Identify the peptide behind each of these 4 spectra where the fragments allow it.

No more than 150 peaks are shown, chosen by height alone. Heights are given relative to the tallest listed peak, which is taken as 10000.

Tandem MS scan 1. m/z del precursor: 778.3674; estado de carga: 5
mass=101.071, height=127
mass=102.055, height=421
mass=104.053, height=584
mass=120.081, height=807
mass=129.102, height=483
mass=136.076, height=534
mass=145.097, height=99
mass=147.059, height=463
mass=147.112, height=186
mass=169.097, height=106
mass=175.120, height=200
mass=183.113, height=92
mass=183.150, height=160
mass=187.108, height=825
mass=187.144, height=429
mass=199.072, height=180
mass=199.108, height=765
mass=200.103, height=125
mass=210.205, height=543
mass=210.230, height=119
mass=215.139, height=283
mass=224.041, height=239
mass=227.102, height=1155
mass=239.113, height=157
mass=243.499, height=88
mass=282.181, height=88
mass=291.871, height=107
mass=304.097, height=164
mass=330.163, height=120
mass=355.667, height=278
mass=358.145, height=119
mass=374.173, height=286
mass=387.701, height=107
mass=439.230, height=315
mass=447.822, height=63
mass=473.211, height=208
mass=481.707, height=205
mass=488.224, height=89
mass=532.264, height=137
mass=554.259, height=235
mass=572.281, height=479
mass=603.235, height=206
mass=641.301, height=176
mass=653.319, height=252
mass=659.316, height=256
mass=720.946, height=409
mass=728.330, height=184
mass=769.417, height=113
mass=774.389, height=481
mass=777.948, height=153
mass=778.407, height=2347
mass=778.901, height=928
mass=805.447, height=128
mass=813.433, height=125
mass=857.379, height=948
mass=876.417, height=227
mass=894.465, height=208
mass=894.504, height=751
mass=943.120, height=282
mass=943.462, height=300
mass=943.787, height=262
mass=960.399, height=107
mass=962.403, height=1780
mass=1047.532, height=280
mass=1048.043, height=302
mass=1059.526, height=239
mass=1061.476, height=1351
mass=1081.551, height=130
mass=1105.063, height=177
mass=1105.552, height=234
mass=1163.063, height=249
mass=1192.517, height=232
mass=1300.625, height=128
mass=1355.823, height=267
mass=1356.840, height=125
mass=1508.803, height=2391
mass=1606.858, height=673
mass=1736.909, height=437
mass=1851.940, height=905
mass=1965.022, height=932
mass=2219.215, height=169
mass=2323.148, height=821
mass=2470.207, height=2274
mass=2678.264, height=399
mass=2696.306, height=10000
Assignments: y1 175.120, y3 439.230, y4 554.259, y5 653.319, y7 894.504, y12 1508.803, y14 1736.909, y15 1851.940, y16 1965.022, y17 2+ 1047.532, y18 2+ 1105.063, y19 2323.148, y20 2470.207, y22 2696.306, y23 3+ 943.120, b2 239.113, b4 473.211, b5 572.281, b6 659.316, b6 2+ 330.163, b8 962.403, b8 2+ 481.707, b9 1061.476, b10 1192.517, y22-H2O 2678.264, b6-H2O 641.301, int VS-H2O 169.097, int VS 187.108, int PE-CO 199.108, int PE 227.102, int C[+71.0371]E 304.097, int MPE 358.145, int PEF 374.173, Imm-E 102.055, Imm-M 104.053, Imm-F 120.081, Imm-Y 136.076, y23 3+ isotope 943.462
Suggested sequence: HTSFVSC[+71.0371]EVMPEFNDEIDIDIRTEDIKVDTYR
Posterior probability: 0.90
Protein: Peptide chain release factor 2 (prfB, P28367) | Precursor neutral mass: 3886.801 Da

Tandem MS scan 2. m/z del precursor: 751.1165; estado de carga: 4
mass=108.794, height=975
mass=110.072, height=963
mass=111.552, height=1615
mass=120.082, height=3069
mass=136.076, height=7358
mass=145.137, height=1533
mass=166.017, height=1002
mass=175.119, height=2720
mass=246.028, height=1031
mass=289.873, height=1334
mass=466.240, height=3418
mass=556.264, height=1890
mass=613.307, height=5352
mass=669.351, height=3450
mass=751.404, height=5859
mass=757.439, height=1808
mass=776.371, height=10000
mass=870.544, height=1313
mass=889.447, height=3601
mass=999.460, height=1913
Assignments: y1 175.119, y3 466.240, y4 613.307, y5 776.371, y6 889.447, b5 556.264, b6 669.351, Imm-H 110.072, Imm-F 120.082, Imm-Y 136.076
Suggested sequence: RPGMNLLSSMQMIAHGSDSVLYFQYR
Posterior probability: 0.90
PTMs: none | Matched intensity: 69% | Backbone bonds with an ion: 7 of 25 | Protein: Beta-galactosidase GanA (ganA, O07012) | Precursor neutral mass: 3000.437 Da | Residues whose order the peaks leave open: R1-N5, L7-V20, Q24-Y25

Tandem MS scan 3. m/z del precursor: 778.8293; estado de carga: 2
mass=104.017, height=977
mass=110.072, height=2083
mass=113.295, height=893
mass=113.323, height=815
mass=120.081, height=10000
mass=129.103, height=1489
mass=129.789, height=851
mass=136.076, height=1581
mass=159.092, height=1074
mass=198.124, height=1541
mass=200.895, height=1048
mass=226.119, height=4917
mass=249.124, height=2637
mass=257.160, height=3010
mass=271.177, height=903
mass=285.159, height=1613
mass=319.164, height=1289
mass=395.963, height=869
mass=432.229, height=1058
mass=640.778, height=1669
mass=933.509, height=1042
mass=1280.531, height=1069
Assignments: y3 319.164, y11 1280.531, y11 2+ 640.778, y1-H2O 129.103, a2 249.124, int PQ-CO 198.124, int PQ 226.119, Imm-F 120.081, Imm-W 159.092
Suggested sequence: EFPQM[Oxidation]NSMWAGDK
Posterior probability: 0.40
Competing matches: EFPQMNSM[Oxidation]WAGDK, 0.20
Precursor neutral mass: 1555.644 Da

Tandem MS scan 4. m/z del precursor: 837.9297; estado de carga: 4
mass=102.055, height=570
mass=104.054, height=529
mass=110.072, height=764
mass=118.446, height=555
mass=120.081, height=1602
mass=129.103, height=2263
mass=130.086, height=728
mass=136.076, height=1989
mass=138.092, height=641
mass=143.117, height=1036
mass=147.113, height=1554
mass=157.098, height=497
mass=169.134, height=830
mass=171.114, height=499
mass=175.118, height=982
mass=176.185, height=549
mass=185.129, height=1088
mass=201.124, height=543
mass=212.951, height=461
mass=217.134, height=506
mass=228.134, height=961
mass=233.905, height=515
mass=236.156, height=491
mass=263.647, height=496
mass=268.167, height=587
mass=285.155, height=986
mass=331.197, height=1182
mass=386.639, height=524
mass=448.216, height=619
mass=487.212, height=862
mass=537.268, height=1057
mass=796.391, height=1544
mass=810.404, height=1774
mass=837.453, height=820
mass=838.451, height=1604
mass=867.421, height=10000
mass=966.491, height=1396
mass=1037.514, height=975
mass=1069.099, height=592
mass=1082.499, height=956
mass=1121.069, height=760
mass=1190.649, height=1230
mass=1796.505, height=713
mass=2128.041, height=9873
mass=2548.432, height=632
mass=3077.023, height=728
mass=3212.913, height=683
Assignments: y1 147.113, y4 537.268, y7 810.404, y8 867.421, y9 966.491, y10 1037.514, b2 171.114, b3 285.155, b4 448.216, b19 2128.041, b20 2+ 1121.069, y1-H2O 129.103, y1-NH3 130.086, a2 143.117, int VG 157.098, int IA 185.129, int AVG 228.134, Imm-E 102.055, Imm-H 110.072, Imm-F 120.081, Imm-Y 136.076
Suggested sequence: IGNYVVEKPFILGHEC[+71.0371]AGEIAAVGSSVDQFK
Posterior probability: 0.90
Protein: Sorbitol dehydrogenase (gutB, Q06004) | Precursor neutral mass: 3347.690 Da

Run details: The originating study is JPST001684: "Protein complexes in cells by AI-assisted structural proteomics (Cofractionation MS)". Origin (species): Bacillus subtilis subsp. subtilis str. 168. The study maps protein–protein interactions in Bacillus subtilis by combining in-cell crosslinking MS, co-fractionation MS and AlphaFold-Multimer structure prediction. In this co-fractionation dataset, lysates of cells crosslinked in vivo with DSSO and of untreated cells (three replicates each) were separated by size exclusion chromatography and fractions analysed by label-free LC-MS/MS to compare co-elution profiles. Cleaved with trypsin. Instrument for these spectra: Q Exactive.